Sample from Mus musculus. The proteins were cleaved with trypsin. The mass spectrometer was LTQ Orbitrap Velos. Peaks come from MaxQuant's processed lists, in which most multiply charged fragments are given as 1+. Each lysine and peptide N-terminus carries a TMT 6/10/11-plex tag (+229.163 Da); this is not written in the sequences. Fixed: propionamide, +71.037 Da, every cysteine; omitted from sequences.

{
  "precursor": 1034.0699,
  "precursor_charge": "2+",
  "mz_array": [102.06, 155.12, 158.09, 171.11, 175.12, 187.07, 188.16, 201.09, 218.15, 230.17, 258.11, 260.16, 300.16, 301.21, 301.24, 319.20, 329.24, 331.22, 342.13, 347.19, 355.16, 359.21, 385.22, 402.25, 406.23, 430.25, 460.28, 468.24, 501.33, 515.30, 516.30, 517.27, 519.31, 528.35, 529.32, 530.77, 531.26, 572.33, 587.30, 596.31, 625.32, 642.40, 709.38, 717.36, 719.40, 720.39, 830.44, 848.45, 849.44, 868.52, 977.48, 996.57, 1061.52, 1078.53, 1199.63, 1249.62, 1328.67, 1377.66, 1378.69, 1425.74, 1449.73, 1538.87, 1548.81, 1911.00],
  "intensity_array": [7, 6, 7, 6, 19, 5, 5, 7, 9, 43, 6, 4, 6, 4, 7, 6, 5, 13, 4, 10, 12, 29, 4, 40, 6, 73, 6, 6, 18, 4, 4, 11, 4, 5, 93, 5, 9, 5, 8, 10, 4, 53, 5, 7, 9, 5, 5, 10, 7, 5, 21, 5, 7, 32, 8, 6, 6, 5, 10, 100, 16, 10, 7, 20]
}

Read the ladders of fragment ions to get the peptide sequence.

Precursor m/z = 1034.0699, charge = 2+, neutral mass = 2066.125 Da.

y-ion series, C-terminus onward, starting at 19.018 (water plus a proton):
y1 175.12: +156.10 = R
y3 402.25: +227.13 = possibly A + R, or L/I + N, or Q + V
y4 517.27: +115.02 = D
y6 717.36: +200.09 = possibly A + E
y7 830.44: +113.08 = L/I
y(n) 1199.63: +369.19 = a gap, not read here
y(n) 1328.67: +129.04 = E
y(n) 1425.74: +97.07 = P
Taking the last y ion from MH+ leaves 641.39 = a gap, not read here

Stepping through the b ions from the N-terminus, beginning from a proton (1.007):
b1 359.21: +358.20 = E with the terminal +229.16
b2 430.25: +71.04 = A
b3 529.32: +99.07 = V
b4 642.40: +113.08 = L/I
b(n) 996.57: +354.17 = a gap, not read here

Given the precursor mass, the b ion at 996.57 and the y ion at 1199.63 break bonds that are 128.06 apart: Q
Given the precursor mass, the b ion at 996.57 and the y ion at 830.44 break bonds that are 241.13 apart: possibly L/I + Q

The steps fix EAVLPEQ<241.13>L<200.09>D<227.13>R, where a mass stands for residues that they leave open. Mass does not tell L from I, so L stands for either.

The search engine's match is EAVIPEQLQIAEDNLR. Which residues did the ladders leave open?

LQ weighs 241.143, for the gap of 241.13.
AE weighs 200.080, for the gap of 200.09.
NL weighs 227.127, for the gap of 227.13.
The whole peptide comes to 2066.121 Da, against 2066.125 measured.

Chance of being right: 0.99
Ions assigned: imm. E (102.06) | y1-NH3 (158.09) | int. AV (171.11) | y1 (175.12) | int. AE (201.09) | whole tag (230.17) | int. EQ (258.11) | a1 (331.22) | int. PEQ (355.16) | b1 (359.21) | y3-NH3 (385.22) | y3 (402.25) | b2 (430.25) | int. IPEQ (468.24) | a3 (501.33) | y4 (517.27) | b3 (529.32) | int. PEQLQ (596.31) | b4 (642.40) | y6 (717.36) | y7 (830.44) | b7 (996.57) | y10 (1199.63) | y11 (1328.67) | y12 (1425.74)